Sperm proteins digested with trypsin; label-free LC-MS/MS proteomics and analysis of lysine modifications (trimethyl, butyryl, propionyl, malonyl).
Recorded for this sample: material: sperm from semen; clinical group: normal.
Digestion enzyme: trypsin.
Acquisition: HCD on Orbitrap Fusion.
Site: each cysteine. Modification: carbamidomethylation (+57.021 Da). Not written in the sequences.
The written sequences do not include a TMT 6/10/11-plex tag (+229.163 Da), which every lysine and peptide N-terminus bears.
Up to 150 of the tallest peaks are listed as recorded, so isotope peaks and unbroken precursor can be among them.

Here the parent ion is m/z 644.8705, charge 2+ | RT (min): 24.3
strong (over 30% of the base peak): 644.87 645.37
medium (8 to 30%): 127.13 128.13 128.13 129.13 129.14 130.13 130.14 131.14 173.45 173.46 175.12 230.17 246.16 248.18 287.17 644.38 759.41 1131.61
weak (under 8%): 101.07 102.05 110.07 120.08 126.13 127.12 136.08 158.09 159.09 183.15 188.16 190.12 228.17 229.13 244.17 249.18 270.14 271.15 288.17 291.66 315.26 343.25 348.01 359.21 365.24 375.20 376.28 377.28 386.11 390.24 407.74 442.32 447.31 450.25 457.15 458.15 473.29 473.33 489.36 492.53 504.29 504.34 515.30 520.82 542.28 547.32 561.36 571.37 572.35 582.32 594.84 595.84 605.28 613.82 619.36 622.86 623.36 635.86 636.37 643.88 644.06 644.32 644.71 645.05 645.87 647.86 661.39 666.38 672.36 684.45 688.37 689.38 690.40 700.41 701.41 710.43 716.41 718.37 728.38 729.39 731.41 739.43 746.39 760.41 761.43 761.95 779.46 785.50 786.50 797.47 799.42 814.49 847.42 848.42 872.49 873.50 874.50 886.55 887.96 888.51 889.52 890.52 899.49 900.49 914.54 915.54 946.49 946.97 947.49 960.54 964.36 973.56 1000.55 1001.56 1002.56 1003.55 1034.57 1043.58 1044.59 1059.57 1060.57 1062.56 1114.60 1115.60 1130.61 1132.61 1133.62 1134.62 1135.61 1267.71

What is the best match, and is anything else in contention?
LVELTEEAR [high]

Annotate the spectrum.
  175.12 y1
  246.16 y2
  375.20 y3
  718.37 y6
  847.42 y7
  946.49 y8
  343.25 b1
  442.32 b2
  571.37 b3
  684.45 b4
  785.50 b5
  914.54 b6
  1043.58 b7
  158.09 y1-NH3
  229.13 y2-NH3
  315.26 a1
  886.55 a6
  635.86 prec-H2O++
  644.87 prec++
  102.05 E immonium
  230.17 tag ion
  126.13 reporter
  127.12 reporter
  127.13 reporter
  128.13 reporter
  128.13 reporter
  129.13 reporter
  129.14 reporter
  130.13 reporter
  130.14 reporter
  131.14 reporter
  636.37 prec-H2O++ 13C
  645.37 prec++ 13C
  645.87 prec++ 13C2
  786.50 b5 13C
  848.42 y7 13C
  915.54 b6 13C
  947.49 y8 13C
  1044.59 b7 13C

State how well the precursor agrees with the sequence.
That is an error of +2.1 ppm, since the calculated m/z is 644.8691.

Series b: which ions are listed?
b1, b2, b3, b4, b5, b6 and b7.

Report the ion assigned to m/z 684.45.
For m/z 684.45, the assignment is b4: the first 4 residues (LVEL), charge 1+.